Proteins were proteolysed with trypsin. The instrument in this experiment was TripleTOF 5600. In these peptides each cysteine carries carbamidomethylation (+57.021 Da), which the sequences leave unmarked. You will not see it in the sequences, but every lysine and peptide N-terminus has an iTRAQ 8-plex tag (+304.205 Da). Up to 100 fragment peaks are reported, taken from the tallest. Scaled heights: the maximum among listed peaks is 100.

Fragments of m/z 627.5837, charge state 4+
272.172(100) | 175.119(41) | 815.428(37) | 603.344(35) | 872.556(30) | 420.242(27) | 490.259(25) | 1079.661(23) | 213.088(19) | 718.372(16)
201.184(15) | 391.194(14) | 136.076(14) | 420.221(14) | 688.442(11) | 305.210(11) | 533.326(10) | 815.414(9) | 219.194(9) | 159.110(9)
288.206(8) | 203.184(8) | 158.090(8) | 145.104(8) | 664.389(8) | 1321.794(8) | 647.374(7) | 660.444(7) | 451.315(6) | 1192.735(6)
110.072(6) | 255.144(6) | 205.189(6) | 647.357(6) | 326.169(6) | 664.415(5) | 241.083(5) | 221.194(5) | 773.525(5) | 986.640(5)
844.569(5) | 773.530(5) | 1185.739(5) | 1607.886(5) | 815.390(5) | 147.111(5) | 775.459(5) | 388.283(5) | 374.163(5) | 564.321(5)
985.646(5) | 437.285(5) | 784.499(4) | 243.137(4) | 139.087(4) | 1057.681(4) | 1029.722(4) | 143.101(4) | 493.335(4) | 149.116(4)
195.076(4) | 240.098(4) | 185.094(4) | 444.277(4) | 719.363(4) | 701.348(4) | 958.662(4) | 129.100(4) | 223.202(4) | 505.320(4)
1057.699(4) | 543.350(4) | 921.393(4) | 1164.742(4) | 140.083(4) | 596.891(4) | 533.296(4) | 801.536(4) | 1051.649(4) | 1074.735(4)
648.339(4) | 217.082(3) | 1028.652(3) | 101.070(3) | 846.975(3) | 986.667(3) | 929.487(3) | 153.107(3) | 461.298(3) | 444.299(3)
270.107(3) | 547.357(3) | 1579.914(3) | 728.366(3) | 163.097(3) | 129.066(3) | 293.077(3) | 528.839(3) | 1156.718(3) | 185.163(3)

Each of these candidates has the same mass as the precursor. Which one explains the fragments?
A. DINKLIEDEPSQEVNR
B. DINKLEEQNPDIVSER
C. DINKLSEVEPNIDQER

The answer is B.

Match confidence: 90%
Assigned peaks:
  101.070 imm Q
  158.090 y1-NH3
  175.119 y1
  326.169 internal PDI
  374.163 y3-NH3
  391.194 y3
  420.242 b1
  490.259 y4
  505.320 a2
  533.326 b2
  596.891 b5++
  603.344 y5
  647.374 b3
  701.348 y6-NH3
  718.372 y6
  773.525 internal INKL
  815.428 y7
  846.975 b9++
  929.487 y8
  1079.661 b4
  1192.735 b5
  1321.794 b6